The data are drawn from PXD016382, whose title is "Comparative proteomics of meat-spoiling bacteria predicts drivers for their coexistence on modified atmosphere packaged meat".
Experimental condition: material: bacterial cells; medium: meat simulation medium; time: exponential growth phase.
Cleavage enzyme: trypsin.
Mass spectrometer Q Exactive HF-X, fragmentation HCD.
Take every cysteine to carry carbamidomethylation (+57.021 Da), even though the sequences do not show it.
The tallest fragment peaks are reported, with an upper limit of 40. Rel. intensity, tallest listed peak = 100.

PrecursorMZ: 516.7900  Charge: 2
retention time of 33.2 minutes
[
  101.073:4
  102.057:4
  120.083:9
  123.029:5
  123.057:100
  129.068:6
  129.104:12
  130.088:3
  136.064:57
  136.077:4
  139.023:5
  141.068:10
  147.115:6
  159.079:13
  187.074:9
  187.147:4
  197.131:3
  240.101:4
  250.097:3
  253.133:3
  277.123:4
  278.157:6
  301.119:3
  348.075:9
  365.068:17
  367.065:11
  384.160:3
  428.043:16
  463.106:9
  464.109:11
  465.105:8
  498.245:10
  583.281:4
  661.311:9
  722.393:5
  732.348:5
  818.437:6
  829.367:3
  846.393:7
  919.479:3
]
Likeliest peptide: LTAEEVAATK (90%)
Modifications: none | Calculated monoisotopic mass: 1031.5499 Da | Source protein: Carboxylesterase (yodD, A0A1D2KER2) | Protein positions: 184-193 | Taxon: Brochothrix thermosphacta | Neutral mass: 1031.565 Da | Stretches of unproven order: A3-T9
Fragment ions: y1+ = 147.12, y8+ = 818.44, a2+ = 187.15, y9+ = 919.48, b2-H2O+ = 197.13, y1-NH3+ = 130.09